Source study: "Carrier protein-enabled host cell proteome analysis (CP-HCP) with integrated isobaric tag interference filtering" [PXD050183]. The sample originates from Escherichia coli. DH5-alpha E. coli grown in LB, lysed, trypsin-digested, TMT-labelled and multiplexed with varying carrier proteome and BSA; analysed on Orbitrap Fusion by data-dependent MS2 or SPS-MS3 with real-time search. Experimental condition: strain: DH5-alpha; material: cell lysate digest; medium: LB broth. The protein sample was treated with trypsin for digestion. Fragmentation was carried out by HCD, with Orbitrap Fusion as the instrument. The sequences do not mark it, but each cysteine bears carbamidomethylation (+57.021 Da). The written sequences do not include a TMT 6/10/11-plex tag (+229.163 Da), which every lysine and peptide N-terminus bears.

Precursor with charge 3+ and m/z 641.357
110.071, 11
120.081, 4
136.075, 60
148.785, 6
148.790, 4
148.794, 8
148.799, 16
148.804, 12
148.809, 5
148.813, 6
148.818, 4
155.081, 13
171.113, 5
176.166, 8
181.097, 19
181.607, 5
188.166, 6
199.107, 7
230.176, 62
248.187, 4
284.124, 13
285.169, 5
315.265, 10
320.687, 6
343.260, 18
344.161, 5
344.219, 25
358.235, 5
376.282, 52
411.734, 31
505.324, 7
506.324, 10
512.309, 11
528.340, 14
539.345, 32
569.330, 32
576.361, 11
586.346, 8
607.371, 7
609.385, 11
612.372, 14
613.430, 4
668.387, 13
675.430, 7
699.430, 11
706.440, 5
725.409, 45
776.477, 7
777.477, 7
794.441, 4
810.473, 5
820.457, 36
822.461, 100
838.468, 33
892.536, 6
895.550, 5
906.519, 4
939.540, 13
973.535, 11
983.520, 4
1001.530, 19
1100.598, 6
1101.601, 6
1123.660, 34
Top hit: NPAGAPTYVPGEYK - 0.99
Elemental formula: C83[13C]8H138N18[15N]2O25; Calculated monoisotopic mass: 1921.0351 Da; Share of listed intensity explained: 59%; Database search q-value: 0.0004; Protein: Trigger factor (tig, P0A851); Termini: one end was not made by the enzyme; Order not fixed by the main ion series: P2-A3, A5-T7
Peak labels:
m/z 136.08: Y immonium
m/z 155.08: int PG
m/z 171.11: int PT-CO
m/z 181.10: int PT-H2O
m/z 199.11: int PT
m/z 284.12: int PGE
m/z 344.22: b1
m/z 376.28: y1
m/z 411.73: y5++
m/z 512.31: b3
m/z 539.35: y2
m/z 569.33: b4
m/z 668.39: y3
m/z 725.41: y4
m/z 810.47: a7
m/z 820.46: b7-H2O
m/z 822.46: y5
m/z 838.47: b7
m/z 973.54: a8
m/z 983.52: b8-H2O
m/z 1001.53: b8
m/z 1100.60: b9
m/z 1101.60: b9 M+1